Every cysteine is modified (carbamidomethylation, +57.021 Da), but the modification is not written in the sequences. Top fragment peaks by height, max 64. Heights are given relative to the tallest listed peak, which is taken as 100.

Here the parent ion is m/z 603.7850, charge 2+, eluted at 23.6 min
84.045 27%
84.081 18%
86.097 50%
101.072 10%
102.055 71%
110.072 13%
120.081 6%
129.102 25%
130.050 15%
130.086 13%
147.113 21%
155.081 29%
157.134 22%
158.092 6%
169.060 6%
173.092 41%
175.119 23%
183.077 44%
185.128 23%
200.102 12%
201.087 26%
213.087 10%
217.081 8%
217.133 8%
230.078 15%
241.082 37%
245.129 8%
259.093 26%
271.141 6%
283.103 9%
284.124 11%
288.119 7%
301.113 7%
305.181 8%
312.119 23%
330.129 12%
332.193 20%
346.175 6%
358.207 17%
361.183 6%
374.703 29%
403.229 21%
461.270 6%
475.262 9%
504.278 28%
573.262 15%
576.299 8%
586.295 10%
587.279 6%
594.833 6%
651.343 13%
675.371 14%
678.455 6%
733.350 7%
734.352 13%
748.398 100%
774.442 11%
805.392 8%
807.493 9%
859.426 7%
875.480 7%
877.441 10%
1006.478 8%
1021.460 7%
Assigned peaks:
| m/z | ion |
|---|---|
| 147.113 | y1 +K |
| 332.193 | y3 +GQ |
| 403.229 | y4 +A |
| 504.278 | y5 +T |
| 651.343 | y6 +F |
| 748.398 | y7 +P |
| 374.703 | y7 2+ |
| 877.441 | y8 +E |
| 1006.478 | y9 +E |
| 201.087 | b2 +EA |
| 330.129 | b3 +E |
| 129.102 | y1-H2O |
| 130.086 | y1-NH3 |
| 859.426 | y8-H2O |
| 183.077 | b2-H2O |
| 312.119 | b3-H2O |
| 102.055 | a1 |
| 173.092 | a2 |
| 217.133 | PF-CO internal |
| 241.082 | EE-H2O internal |
| 245.129 | PF internal |
| 259.093 | EE internal |
| 346.175 | PFT internal |
| 84.045 | E-H2O immonium |
| 84.081 | K-NH3 immonium |
| 101.072 | Q immonium |
| 120.081 | F immonium |
Likeliest peptide: EAEEPFTAGQK (prob. 99%)
Modified residues: none
Elemental formula: C52H79N13O20
Calculated mass: 1205.5564 Da
Cleavages seen: 8 of 10
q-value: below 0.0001
Protein match: Adenylosuccinate lyase (purB, Q1DAL5)
Species: Myxococcus xanthus

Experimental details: The sample material stems from Myxococcus xanthus DK 1622. Cells lysed in 2% SLS at 95 °C, reduced (TCEP), alkylated (iodoacetamide), acetone precipitated, trypsin digested, C18 desalted; nanoLC C18 120 min gradient on Q Exactive Plus, data-dependent MS/MS, label-free quantification (iBAQ). Conditions of this sample: strain: DK1622 derivative. Protease for the digest: trypsin.